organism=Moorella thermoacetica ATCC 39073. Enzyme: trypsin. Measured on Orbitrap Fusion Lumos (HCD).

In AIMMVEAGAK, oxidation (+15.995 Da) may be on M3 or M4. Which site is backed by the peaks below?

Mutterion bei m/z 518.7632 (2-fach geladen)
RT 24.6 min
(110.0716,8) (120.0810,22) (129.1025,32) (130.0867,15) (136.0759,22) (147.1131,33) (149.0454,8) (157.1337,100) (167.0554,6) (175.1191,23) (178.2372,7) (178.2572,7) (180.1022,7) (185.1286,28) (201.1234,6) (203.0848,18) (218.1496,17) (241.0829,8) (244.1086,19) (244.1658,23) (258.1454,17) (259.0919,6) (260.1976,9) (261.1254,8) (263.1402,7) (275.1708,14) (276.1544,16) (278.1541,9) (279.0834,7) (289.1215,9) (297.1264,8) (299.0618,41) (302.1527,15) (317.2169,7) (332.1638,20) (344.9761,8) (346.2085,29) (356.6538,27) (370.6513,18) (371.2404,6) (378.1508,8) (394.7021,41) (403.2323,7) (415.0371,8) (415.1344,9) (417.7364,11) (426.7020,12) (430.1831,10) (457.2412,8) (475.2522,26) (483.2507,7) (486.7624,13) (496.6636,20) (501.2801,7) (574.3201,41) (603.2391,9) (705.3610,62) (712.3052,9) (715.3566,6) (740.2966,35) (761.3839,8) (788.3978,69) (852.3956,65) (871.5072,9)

ion(s): b3 at 332.1638 and y7 at 705.3610 | fits: M3 | does not fit: M4. The residue carrying it is M3: AIM[Oxidation]MVEAGAK.

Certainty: 0.99
Peak assignments: 129.10 y1-18, 130.09 y1-17, 147.11 y1, 157.13 a2, 185.13 b2, 201.12 y2-17, 218.15 y2, 258.15 y3-17, 261.13 int(IM[Oxidation]), 275.17 y3, 279.08 int(M[Oxidation]M), 332.16 b3, 346.21 y4, 378.15 int(M[Oxidation]MV), 394.70 y8-64^2+, 426.70 y8^2+, 457.24 y5-18, 475.25 y5, 486.76 precursor-64^2+, 574.32 y6, 705.36 y7, 788.40 y8-64, 852.40 y8